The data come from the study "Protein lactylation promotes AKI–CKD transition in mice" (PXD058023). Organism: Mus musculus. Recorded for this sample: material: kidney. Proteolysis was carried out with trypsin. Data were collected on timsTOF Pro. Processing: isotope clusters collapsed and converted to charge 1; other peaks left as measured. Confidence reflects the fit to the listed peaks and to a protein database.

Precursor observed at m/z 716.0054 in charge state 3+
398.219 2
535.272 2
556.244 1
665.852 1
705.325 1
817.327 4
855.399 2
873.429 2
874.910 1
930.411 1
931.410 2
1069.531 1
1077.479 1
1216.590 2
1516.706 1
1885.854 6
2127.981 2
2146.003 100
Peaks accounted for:
ion	m/z
y4	556.24
y6	817.33
y7	930.41
y8	1077.48
y14	1885.85
b3	398.22
b7	855.40
b8	1069.53
b8++	535.27
b9	1216.59
p	2146.00
Candidates, best first:
- LFHAEQEK[hydroxyisobutyryl]FLTC[Carbamidomethyl]DEHR (40%)